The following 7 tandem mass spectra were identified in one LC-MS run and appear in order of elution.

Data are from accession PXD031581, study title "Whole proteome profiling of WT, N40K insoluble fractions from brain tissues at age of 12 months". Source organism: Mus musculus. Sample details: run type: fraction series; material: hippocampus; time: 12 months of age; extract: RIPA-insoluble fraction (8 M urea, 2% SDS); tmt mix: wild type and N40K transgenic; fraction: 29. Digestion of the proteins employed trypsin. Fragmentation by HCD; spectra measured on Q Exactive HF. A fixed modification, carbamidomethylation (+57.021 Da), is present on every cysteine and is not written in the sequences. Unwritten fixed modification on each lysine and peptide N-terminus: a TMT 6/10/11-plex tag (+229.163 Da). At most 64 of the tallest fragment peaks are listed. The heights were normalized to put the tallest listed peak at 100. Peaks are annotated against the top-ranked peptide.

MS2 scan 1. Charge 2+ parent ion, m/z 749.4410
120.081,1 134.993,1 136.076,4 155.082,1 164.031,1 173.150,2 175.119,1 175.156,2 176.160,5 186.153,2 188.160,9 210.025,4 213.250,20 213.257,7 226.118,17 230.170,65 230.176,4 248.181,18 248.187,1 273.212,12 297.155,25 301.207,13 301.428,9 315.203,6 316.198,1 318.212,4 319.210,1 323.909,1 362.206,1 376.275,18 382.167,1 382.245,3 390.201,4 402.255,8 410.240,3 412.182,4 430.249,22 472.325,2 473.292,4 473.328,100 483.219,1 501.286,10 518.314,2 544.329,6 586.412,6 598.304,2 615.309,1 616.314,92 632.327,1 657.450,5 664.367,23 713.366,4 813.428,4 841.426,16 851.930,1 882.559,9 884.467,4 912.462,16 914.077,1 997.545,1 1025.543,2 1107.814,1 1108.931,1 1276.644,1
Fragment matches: 376.275: y1; 473.328: y2; 586.412: y3; 657.450: y4; 882.559: y6; 301.207: b1; 430.249: b2; 501.286: b3; 616.314: b4; 713.366: b5; 841.426: b6; 912.462: b7; 1025.543: b8; 598.304: b4-H2O; 273.212: a1; 402.255: a2; 473.292: a3; 813.428: a6; 884.467: a7; 997.545: a8; 226.118: int(PQ); 297.155: int(PQA); 410.240: int(PQAI); 412.182: int(ADPQ); 230.170: tag ion
Leading candidate: AEADPQAIPK [secure]
Calculated mass: 1496.8604 Da
Mass error: +4.7 ppm
Backbone bonds with an ion: 9 of 9
From protein: Methyl-CpG-binding protein 2 (Mecp2, Q9Z2D6)
Protein positions: 257-266

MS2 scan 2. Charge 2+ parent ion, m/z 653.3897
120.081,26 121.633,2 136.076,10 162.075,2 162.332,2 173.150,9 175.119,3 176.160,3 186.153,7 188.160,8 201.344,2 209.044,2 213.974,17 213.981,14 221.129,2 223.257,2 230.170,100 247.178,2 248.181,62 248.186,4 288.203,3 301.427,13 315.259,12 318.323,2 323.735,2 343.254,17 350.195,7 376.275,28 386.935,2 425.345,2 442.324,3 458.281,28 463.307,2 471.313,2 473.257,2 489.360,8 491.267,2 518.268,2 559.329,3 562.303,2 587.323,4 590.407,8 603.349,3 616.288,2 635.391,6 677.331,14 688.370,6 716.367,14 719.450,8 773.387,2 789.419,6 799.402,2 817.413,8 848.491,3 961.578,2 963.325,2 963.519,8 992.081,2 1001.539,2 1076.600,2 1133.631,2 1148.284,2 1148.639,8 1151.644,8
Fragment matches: 376.275: y1; 489.360: y2; 590.407: y3; 719.450: y4; 848.491: y5; 963.519: y6; 343.254: b1; 458.281: b2; 587.323: b3; 716.367: b4; 817.413: b5; 473.257: y6-H2O²⁺; 799.402: b5-H2O; 315.259: a1; 559.329: a3; 688.370: a4; 789.419: a5; 230.170: tag ion
Leading candidate: LDEETIK [secure]
Calculated mass: 1304.7593 Da
Mass error: +4.2 ppm
Backbone bonds with an ion: 6 of 6
From protein: N-terminal EF-hand calcium-binding protein 3 (Necab3, Q9D6J4)
Protein positions: 167-173

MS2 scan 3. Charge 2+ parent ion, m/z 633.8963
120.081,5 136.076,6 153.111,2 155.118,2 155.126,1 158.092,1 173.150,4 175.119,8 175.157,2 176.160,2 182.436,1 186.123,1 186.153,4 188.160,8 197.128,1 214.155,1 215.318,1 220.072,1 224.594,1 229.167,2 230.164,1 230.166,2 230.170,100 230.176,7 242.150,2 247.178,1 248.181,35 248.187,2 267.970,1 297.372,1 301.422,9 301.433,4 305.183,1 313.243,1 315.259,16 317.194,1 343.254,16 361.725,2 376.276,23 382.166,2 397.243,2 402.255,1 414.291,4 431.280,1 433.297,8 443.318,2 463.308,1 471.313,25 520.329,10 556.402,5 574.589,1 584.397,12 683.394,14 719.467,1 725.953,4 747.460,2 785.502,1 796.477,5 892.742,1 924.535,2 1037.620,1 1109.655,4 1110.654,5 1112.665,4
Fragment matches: 376.276: y1; 433.297: y2; 520.329: y3; 683.394: y4; 796.477: y5; 924.535: y6; 343.254: b1; 471.313: b2; 584.397: b3; 747.460: b4; 315.259: a1; 443.318: a2; 556.402: a3; 719.467: a4; 136.076: imm. Y; 230.170: tag ion
Leading candidate: IQIYSGK [secure]
Calculated mass: 1265.7749 Da
Mass error: +2.5 ppm
Backbone bonds with an ion: 6 of 6
From protein: Contactin-associated protein like 5-1 (Cntnap5a, Q0V8T9)
Protein positions: 480-486

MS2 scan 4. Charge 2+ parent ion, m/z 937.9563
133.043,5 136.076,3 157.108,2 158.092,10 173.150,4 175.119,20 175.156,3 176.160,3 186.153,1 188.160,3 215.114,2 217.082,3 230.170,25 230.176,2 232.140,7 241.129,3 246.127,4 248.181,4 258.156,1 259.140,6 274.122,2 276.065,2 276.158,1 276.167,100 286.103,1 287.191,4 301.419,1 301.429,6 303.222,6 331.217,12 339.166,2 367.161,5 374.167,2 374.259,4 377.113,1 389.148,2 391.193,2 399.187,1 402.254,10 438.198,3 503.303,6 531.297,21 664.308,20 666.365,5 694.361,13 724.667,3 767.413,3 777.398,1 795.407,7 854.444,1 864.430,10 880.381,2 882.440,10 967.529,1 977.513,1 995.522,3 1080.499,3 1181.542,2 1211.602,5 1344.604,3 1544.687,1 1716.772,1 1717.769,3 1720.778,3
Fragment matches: 175.119: y1; 276.167: y2; 391.193: y3; 664.308: y5; 880.381: y7; 1080.499: y9; 1181.542: y10; 1344.604: y11; 1544.687: y13; 331.217: b1; 402.254: b2; 531.297: b3; 694.361: b4; 795.407: b5; 882.440: b6; 995.522: b7; 1211.602: b9; 157.108: y1-H2O; 158.092: y1-NH3; 258.156: y2-H2O; 259.140: y2-NH3; 374.167: y3-NH3; 777.398: b5-H2O; 864.430: b6-H2O; 977.513: b7-H2O; 303.222: a1; 374.259: a2; 503.303: a3; 666.365: a4; 767.413: a5; 854.444: a6; 967.529: a7; 217.082: int(TD); 246.127: int(CI-CO); 274.122: int(CI); 276.065: int(DC); 377.113: int(TDC); 389.148: int(DCI); 133.043: imm. C(cam); 136.076: imm. Y; 230.170: tag ion
Leading candidate: TAEYTSITDCIDTR [secure]
Calculated mass: 1873.8930 Da
Mass error: +2.7 ppm
Backbone bonds with an ion: 11 of 13
From protein: Transient receptor potential cation channel subfamily M member 3 (Trpm3, J9SQF3)
Protein positions: 1566-1579

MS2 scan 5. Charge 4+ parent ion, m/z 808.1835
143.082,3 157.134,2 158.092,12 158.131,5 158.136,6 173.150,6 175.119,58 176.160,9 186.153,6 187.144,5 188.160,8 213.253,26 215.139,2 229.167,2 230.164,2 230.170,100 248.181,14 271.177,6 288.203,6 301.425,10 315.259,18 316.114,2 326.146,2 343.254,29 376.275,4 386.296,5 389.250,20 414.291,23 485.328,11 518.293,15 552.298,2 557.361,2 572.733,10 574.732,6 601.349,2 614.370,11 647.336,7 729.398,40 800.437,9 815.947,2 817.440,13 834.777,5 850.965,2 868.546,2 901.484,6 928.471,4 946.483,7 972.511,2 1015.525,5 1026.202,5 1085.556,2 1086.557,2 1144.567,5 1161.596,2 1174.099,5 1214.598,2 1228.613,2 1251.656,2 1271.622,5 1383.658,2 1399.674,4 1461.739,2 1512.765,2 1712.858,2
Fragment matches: 175.119: y1; 288.203: y2; 389.250: y3; 518.293: y4; 647.336: y5; 817.440: y7; 946.483: y8; 343.254: b1; 414.291: b2; 485.328: b3; 614.370: b4; 729.398: b5; 800.437: b6; 901.484: b7; 1015.525: b8; 1144.567: b9; 850.965: b12²⁺; 158.092: y1-NH3; 271.177: y2-NH3; 928.471: y8-H2O; 1085.556: y9-NH3; 1214.598: y10-NH3; 1271.622: y11-NH3; 1399.674: y12-NH3; 1512.765: y13-NH3; 315.259: a1; 386.296: a2; 143.082: int(AA); 187.144: int(TL-CO); 215.139: int(TL); 316.114: int(AED); 557.361: int(KQA); 601.349: int(NEK); 230.170: tag ion; 1086.557: y9-NH3+i
Leading candidate: LAAEDATNEKQALQGEREGLEETLR [secure]
Calculated mass: 3228.6992 Da
Mass error: +1.8 ppm
Backbone bonds with an ion: 17 of 24
From protein: Neurofilament light polypeptide (Nefl, P08551)
Protein positions: 148-172

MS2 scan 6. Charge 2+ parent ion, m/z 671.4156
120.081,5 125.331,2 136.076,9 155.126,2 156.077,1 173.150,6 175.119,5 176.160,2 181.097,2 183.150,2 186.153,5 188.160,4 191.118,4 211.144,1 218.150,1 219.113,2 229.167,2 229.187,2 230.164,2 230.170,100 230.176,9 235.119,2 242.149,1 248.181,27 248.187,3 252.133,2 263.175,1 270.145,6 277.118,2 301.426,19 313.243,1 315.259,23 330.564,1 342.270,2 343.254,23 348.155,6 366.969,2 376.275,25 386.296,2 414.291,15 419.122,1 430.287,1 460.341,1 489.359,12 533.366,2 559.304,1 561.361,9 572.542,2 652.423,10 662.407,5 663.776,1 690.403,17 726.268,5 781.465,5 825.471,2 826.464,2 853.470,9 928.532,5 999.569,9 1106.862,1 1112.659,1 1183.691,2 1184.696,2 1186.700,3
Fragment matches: 376.275: y1; 489.359: y2; 652.423: y3; 781.465: y4; 928.532: y5; 999.569: y6; 343.254: b1; 414.291: b2; 561.361: b3; 690.403: b4; 853.470: b5; 315.259: a1; 386.296: a2; 533.366: a3; 825.471: a5; 662.407: precursor-H2O²⁺; 191.118: int(AF-CO); 219.113: int(AF); 277.118: int(FE); 348.155: int(AFE); 120.081: imm. F; 136.076: imm. Y; 230.170: tag ion
Leading candidate: IAFEYLK [secure]
Calculated mass: 1340.8110 Da
Mass error: +4.2 ppm
Backbone bonds with an ion: 6 of 6
From protein: Dynein regulatory complex subunit 2 (Ccdc65, Q8VHI7)
Protein positions: 245-251

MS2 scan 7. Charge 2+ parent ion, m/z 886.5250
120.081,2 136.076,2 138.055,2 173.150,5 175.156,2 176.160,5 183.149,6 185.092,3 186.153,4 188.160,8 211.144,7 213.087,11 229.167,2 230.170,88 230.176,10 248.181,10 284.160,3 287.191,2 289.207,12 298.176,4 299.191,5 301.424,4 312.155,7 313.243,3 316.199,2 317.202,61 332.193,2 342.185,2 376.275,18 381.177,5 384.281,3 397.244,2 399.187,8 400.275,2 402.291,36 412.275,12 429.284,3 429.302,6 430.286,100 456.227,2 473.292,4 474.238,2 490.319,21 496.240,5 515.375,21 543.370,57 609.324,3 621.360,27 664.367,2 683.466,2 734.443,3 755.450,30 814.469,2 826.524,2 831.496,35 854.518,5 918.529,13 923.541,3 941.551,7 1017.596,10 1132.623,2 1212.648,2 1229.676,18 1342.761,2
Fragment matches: 376.275: y1; 490.319: y2; 621.360: y3; 734.443: y4; 831.496: y5; 918.529: y6; 1017.596: y7; 1132.623: y8; 1229.676: y9; 1342.761: y10; 317.202: b1; 430.286: b2; 543.370: b3; 755.450: b5; 854.518: b6; 941.551: b7; 473.292: y2-NH3; 814.469: y5-NH3; 1212.648: y9-NH3; 412.275: b2-H2O; 923.541: b7-H2O; 289.207: a1; 402.291: a2; 515.375: a3; 826.524: a6; 183.149: int(LP-CO); 185.092: int(SP); 211.144: int(LP); 213.087: int(PD); 284.160: int(VSP); 298.176: int(SPI); 312.155: int(PDV); 342.185: int(PIM); 397.244: int(VSPI); 399.187: int(PDVS); 456.227: int(PIMN); 496.240: int(PDVSP); 609.324: int(PDVSPI); 230.170: tag ion
Leading candidate: SLLPDVSPIMNK [secure]
Calculated mass: 1771.0319 Da
Mass error: +2.0 ppm
Backbone bonds with an ion: 11 of 11
From protein: Alpha-N-acetylneuraminate alpha-2,8-sialyltransferase ST8SIA3 (St8sia3, Q64689)
Protein positions: 146-157